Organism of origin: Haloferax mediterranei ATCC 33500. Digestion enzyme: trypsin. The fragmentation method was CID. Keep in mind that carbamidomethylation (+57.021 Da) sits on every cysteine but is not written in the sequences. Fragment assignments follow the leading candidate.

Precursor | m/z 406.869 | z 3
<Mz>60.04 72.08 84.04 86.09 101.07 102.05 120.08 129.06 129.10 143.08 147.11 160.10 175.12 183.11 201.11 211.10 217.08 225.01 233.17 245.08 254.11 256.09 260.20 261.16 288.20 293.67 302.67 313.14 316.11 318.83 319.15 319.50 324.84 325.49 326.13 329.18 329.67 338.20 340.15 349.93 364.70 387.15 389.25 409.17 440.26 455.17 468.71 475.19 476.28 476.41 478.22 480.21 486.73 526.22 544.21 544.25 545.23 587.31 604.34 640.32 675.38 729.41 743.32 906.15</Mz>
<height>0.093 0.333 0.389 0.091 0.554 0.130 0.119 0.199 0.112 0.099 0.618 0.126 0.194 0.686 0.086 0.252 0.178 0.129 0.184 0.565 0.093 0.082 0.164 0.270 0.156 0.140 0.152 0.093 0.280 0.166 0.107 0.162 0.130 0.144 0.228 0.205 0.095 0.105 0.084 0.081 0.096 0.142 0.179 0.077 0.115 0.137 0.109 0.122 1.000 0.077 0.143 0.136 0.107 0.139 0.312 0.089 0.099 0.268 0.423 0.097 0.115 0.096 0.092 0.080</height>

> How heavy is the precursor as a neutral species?
Applying (m/z − 1.00728) × 3 yields 1217.585 Da.

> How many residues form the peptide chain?
It contains 11 residues.

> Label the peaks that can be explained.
[(175.12, "y1"), (288.20, "y2"), (389.25, "y3"), (476.28, "y4"), (604.34, "y5"), (302.67, "y5++"), (675.38, "y6"), (544.21, "b5"), (743.32, "b7"), (587.31, "y5-NH3"), (293.67, "y5-H2O++"), (329.18, "y6-H2O++"), (329.67, "y6-NH3++"), (364.70, "y7-H2O++"), (486.73, "y9-H2O++"), (211.10, "b2-H2O"), (326.13, "b3-H2O"), (455.17, "b4-H2O"), (526.22, "b5-H2O"), (102.05, "a1"), (316.11, "int DEA"), (60.04, "imm S"), (72.08, "imm V"), (84.04, "imm E-H2O"), (86.09, "imm L/I"), (101.07, "imm Q")]

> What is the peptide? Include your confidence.
- EVDEAAQSTLR 0.99

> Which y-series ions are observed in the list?
y1, y2, y3, y4, y5 and y6.

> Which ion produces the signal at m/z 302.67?
Peak at m/z 302.67, assigned y5++: the last 5 residues (QSTLR), charge 2+.

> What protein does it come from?
Poly(3-hydroxyalkanoate) polymerase subunit PhaE (phaE, I3R9Z3), residues 130 to 140.